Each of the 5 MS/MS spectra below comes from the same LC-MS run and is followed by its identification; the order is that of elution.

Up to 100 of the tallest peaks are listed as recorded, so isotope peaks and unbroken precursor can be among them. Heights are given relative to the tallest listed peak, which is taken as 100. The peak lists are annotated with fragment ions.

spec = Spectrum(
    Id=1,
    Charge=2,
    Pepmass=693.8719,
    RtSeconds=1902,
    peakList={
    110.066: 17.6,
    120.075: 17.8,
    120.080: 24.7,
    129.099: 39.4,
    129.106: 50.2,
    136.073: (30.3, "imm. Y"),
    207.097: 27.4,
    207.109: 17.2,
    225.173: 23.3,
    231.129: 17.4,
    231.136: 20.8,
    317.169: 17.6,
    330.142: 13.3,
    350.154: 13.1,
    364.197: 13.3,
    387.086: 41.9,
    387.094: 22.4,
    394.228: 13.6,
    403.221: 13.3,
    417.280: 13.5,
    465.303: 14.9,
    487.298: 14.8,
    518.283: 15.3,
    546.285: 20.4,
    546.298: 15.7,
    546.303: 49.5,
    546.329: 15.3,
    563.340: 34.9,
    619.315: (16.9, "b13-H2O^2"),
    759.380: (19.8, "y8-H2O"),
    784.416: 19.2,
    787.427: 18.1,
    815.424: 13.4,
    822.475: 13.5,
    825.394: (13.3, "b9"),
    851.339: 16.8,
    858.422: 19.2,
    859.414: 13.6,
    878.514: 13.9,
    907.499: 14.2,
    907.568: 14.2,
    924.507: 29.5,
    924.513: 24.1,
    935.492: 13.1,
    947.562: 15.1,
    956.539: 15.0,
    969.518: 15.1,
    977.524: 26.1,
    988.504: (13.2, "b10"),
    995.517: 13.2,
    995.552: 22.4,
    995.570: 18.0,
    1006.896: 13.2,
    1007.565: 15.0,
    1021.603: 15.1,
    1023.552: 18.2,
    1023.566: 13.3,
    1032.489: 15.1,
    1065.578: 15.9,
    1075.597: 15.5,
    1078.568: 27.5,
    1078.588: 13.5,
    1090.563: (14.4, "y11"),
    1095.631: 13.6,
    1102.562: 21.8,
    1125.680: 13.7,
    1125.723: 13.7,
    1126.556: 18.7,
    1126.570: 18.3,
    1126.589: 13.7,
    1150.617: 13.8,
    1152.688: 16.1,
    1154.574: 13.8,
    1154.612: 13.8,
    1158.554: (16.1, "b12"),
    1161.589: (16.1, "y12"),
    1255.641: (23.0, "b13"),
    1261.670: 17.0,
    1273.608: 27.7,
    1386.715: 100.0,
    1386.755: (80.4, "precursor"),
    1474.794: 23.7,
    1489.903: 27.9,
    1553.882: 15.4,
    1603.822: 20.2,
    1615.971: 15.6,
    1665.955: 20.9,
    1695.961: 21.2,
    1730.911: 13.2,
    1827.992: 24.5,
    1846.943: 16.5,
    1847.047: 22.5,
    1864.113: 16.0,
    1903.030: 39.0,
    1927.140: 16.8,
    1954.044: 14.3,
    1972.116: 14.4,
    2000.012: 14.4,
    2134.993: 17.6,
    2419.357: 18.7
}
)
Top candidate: KPAPSESAGYGIPL (confidence 90%)
Modifications: none
Formula: C63H99N15O20
Calculated mass: 1385.7191 Da
Precursor error: +7.3 ppm
Residues whose order the peaks leave open: K1-P2, P4-G9, G11-I12

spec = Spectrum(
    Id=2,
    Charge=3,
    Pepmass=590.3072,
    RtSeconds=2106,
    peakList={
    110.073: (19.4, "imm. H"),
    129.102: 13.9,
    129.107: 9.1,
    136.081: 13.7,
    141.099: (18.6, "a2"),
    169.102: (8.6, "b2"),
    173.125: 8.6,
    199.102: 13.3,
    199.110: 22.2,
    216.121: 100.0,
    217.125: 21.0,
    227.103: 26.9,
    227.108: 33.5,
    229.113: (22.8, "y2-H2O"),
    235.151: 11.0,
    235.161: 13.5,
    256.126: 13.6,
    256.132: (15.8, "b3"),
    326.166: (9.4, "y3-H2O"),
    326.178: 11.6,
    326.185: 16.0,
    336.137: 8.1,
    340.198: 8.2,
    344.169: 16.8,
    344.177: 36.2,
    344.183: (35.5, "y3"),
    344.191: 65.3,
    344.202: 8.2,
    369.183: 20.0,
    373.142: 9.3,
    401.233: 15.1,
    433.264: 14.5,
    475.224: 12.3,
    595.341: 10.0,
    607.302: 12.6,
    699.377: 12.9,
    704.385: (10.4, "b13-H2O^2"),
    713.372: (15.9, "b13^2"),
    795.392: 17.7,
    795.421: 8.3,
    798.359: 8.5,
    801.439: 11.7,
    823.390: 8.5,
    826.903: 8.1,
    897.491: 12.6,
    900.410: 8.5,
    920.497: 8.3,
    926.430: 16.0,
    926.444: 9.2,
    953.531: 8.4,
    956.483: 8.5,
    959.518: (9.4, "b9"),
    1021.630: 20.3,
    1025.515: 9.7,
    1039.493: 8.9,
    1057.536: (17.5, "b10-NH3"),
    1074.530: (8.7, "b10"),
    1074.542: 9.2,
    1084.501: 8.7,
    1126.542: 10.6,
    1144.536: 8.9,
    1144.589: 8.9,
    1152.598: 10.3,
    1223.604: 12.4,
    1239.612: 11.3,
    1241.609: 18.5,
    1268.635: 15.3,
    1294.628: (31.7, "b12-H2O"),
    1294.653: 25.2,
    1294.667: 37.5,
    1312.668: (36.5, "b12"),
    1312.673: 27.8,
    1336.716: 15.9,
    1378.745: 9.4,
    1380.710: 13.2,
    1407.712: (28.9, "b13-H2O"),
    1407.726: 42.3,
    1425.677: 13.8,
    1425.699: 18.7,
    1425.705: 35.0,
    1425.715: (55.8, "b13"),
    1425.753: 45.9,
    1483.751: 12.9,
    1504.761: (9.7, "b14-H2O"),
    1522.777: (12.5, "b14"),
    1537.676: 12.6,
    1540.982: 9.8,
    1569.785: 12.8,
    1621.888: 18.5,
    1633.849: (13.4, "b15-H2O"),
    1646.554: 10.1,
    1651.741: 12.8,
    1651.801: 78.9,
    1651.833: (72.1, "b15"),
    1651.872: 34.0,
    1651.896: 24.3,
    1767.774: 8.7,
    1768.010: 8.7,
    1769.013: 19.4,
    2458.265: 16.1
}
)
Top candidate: APSIMKSLMDHTIPEV (confidence 99%)
Modifications: none
Formula: C77H129N19O24S2
Calculated mass: 1767.8899 Da
Precursor error: +5.6 ppm
Residues whose order the peaks leave open: A1-P2, I4-M9, H11-T12

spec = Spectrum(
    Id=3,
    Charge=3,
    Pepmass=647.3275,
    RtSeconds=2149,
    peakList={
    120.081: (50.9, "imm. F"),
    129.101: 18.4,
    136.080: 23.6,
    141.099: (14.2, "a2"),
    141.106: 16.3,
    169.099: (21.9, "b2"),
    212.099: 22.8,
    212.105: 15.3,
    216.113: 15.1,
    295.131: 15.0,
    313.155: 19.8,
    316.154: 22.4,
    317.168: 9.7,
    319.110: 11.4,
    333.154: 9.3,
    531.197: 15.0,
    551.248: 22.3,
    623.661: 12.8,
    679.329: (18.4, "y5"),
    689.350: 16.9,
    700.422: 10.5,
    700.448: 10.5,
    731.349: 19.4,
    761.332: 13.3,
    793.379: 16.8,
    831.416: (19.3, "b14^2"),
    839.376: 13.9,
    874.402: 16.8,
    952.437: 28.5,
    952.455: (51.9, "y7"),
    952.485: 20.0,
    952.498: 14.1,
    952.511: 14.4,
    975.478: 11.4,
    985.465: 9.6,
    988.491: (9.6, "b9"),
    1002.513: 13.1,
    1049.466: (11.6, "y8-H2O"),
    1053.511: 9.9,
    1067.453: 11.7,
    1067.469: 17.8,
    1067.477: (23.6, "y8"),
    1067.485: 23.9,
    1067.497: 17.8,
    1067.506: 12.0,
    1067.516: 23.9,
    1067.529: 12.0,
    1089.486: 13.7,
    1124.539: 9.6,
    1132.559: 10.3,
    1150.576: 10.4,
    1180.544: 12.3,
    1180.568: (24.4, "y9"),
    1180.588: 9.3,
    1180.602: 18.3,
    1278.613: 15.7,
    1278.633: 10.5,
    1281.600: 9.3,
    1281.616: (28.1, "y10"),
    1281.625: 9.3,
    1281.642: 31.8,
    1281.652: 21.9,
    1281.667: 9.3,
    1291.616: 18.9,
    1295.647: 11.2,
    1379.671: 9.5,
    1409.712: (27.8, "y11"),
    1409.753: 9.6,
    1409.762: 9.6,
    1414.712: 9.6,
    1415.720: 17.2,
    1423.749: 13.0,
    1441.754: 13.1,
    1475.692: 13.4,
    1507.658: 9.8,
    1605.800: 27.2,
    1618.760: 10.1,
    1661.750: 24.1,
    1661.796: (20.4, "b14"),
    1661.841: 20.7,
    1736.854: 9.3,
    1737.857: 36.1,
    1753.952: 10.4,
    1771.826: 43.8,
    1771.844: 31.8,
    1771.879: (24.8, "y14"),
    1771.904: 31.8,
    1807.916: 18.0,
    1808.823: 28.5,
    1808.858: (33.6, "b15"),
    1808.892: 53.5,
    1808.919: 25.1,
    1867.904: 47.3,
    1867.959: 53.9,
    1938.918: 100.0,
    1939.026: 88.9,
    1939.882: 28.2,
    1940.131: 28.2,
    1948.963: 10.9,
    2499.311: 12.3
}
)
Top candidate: APNTFKTLDSWRDEFL (confidence 99%)
Modifications: none
Formula: C89H130N22O27
Calculated mass: 1938.9476 Da
Precursor error: +6.7 ppm
Residues whose order the peaks leave open: A1-P2, N3-F5, S10-W11, R12-E14

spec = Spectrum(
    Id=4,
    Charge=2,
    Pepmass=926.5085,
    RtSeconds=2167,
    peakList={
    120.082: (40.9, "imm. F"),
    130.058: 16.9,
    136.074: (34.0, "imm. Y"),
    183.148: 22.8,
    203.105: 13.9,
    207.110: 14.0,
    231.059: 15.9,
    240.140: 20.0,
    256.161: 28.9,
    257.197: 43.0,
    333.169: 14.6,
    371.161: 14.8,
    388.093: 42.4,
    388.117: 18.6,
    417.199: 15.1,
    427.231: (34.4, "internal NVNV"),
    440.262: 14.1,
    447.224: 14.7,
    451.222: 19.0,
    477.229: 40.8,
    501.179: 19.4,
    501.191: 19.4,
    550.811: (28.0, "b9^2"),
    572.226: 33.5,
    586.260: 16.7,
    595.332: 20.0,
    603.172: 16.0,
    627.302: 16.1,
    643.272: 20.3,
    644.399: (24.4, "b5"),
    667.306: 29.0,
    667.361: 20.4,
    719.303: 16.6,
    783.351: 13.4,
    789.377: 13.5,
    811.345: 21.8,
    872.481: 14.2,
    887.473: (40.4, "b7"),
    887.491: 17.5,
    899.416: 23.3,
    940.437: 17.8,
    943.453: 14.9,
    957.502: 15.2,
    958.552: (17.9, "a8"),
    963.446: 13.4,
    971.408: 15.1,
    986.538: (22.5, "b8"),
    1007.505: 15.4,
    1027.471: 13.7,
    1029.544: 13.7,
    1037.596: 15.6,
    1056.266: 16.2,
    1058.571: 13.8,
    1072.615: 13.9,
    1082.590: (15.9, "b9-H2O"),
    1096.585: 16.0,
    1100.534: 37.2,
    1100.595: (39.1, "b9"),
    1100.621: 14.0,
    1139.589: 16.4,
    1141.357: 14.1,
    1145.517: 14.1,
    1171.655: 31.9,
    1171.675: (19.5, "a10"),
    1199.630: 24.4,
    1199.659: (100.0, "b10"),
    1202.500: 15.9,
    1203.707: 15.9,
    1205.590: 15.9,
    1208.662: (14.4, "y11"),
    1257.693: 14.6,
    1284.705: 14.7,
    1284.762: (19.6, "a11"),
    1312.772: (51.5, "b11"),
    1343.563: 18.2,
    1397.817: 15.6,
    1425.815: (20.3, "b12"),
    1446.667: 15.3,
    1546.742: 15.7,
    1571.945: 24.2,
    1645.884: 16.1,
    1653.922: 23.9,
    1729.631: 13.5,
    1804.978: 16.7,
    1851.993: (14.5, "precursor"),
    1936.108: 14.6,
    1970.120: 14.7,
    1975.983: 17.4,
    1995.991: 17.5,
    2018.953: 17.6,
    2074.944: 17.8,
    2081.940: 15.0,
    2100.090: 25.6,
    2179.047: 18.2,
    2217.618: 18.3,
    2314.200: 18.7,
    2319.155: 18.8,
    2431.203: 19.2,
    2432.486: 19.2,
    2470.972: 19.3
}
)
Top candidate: FQRIVENVNVIISTYG (confidence 90%)
Modifications: none
Formula: C84H134N22O25
Calculated mass: 1850.9890 Da
Precursor error: +7.2 ppm
Residues whose order the peaks leave open: F1-V5, E6-N7, S13-G16

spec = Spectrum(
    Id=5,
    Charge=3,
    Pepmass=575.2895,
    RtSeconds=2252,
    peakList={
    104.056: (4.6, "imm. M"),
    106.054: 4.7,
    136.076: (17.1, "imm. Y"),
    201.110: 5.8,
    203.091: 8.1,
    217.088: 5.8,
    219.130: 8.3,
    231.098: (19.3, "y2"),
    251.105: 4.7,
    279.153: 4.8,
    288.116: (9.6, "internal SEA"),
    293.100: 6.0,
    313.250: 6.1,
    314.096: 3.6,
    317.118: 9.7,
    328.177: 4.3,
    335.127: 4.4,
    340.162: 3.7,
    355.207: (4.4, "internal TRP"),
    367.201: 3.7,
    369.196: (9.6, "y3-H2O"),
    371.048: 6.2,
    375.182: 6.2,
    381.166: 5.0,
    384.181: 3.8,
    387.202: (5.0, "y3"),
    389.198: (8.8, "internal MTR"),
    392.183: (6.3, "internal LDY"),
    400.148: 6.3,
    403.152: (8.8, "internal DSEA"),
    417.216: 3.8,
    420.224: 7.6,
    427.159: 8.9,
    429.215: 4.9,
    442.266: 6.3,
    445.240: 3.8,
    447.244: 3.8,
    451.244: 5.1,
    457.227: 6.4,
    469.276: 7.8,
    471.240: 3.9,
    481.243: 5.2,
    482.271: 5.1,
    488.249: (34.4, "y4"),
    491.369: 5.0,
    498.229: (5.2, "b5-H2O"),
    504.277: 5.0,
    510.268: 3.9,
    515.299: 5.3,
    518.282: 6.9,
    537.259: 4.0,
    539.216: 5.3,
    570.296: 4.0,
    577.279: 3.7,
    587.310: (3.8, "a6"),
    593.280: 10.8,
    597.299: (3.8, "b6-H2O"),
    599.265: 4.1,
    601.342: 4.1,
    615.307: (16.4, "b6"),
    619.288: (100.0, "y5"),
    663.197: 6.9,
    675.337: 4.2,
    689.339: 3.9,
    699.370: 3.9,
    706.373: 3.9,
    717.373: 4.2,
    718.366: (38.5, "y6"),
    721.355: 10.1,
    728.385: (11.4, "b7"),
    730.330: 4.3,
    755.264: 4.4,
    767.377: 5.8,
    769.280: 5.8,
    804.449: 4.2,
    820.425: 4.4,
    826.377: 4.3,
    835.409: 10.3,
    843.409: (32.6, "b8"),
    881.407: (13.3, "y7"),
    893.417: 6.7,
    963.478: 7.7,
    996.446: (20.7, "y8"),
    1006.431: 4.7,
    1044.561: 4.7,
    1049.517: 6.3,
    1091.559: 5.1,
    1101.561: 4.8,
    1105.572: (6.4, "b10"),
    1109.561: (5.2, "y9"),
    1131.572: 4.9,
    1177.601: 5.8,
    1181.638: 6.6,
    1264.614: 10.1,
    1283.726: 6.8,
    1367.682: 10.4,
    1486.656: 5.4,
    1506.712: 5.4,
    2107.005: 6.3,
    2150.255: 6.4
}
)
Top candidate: LDSEAVLDYVMTRPD (confidence 90%)
Modifications: none
Formula: C74H118N18O27S
Calculated mass: 1722.8135 Da
Precursor error: +19.2 ppm
Residues whose order the peaks leave open: L1-V6, P14-D15

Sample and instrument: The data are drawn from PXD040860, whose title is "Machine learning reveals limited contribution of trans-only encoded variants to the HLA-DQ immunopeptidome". The biological material was derived from Homo sapiens. Sample conditions: run type: fraction series; strain: IHW09063; material: HLA-homozygous B lymphoblastoid cells; medium: RPMI with 15% fetal bovine serum and sodium pyruvate; extract: HLA-DQ-bound peptides (SPVL3 antibody affinity eluate); fraction: RP-HPLC fraction 25. The peptides under study were measured in the absence of a protease digestion step. The instrument in this experiment was TripleTOF 5600.